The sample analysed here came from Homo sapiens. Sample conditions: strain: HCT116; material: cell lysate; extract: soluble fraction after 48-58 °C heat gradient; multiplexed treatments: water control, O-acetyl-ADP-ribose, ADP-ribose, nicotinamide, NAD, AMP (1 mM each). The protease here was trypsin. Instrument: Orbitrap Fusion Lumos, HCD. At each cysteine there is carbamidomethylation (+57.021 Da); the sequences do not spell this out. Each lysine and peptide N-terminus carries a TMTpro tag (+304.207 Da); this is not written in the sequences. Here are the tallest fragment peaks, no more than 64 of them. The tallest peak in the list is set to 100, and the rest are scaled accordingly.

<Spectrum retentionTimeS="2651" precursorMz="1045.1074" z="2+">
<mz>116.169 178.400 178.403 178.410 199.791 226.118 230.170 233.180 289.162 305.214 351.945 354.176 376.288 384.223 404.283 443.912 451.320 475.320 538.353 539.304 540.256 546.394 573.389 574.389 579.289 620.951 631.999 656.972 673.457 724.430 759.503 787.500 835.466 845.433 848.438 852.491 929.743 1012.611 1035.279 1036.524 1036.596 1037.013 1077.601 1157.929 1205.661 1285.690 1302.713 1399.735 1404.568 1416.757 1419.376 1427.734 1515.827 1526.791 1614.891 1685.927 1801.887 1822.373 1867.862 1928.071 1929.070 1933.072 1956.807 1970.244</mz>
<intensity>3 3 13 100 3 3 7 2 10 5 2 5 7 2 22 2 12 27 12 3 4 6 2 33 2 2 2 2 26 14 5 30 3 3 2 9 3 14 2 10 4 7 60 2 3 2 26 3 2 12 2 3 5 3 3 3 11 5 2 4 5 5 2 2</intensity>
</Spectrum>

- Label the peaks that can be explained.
  - 451.320: y1
- 538.353: y2
- 724.430: y3
- 852.491: y4
- 1077.601: y6
- 539.304: y6++
- 1205.661: y7
- 1302.713: y8
- 1416.757: y9
- 1515.827: y10
- 1614.891: y11
- 1685.927: y12
- 404.283: b1
- 475.320: b2
- 574.389: b3
- 673.457: b4
- 787.500: b5
- 1012.611: b7
- 835.466: y4-NH3
- 1285.690: y8-NH3
- 1399.735: y9-NH3
- 376.288: a1
- 546.394: a3
- 759.503: a5
- 1036.596: p-NH3++
- 226.118: int(PQ)
- 354.176: int(QPQ)
- 384.223: int(AVVN)
- 540.256: int(PQQW)
- 579.289: int(PQPQQ)
- 305.214: intact tag

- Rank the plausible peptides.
  VAVVNPQPQQWSK
Estimated confidence: 99%

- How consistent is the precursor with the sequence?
  The deviation from the calculated m/z of 1045.1061 is +1.2 ppm.

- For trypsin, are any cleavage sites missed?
  Count: 0.

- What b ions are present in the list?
  b1, b2, b3, b4, b5 and b7.

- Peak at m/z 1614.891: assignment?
  The identity of the m/z 1614.891 peak is y11: the last 11 residues (VVNPQPQQWSK), charge 1+.